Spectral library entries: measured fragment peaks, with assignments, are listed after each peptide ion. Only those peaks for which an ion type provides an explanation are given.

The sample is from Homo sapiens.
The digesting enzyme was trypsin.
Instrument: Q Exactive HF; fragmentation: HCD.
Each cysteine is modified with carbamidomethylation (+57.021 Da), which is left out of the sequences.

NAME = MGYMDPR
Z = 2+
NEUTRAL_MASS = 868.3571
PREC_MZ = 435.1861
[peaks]
104.053 | 26 = Imm-M
112.087 | 2 = Imm-R-NH3
136.076 | 35 = Imm-Y
158.092 | 3 = y1-NH3
161.075 | 2 = a2
175.119 | 27 = y1
189.070 | 7 = b2
193.097 | 3 = int. GY-CO
221.094 | 2 = int. GY
247.075 | 1 = int. MD
254.160 | 2 = y2-H2O
255.145 | 5 = y2-NH3
272.172 | 100 = y2
352.133 | 6 = b3
387.201 | 1 = y3
410.139 | 2 = int. YMD
518.240 | 2 = y4
681.297 | 4 = y5
738.324 | 18 = y6
END
How sure: 99%

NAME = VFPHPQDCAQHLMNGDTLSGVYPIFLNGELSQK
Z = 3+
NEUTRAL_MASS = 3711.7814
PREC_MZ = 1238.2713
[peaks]
110.072 | 14 = Imm-H
120.081 | 10 = Imm-F
207.124 | 15 = int. PH-CO
219.149 | 10 = a2
235.119 | 40 = int. PH
247.144 | 10 = b2
362.203 | 12 = y3
453.260 | 15 = a4
475.292 | 9 = y4
481.256 | 30 = b4
659.293 | 20 = b11++
661.350 | 16 = y6
704.874 | 9 = y12++
715.835 | 18 = b12++
775.393 | 20 = y7
781.358 | 12 = b13++
838.375 | 15 = b14++
888.480 | 10 = y8
924.399 | 23 = b16++
965.920 | 15 = b17-H2O++
974.929 | 15 = b17++
1022.466 | 11 = b18-H2O++
1031.479 | 12 = b18++
1035.546 | 39 = y9
1065.983 | 12 = b19-H2O++
1094.494 | 16 = b20-H2O++
1103.497 | 21 = b20++
1144.522 | 12 = b21-NH3++
1153.037 | 39 = b21++
1180.523 | 15 = b10
1234.569 | 31 = b22++
1245.687 | 100 = y11
1317.575 | 11 = b11
1408.749 | 58 = y12
1430.661 | 14 = b12
1507.799 | 8 = y13
1564.836 | 20 = y14
1616.772 | 26 = y29++
1651.865 | 31 = y15
1764.947 | 11 = y16
1866.011 | 9 = y17
END
How sure: 99%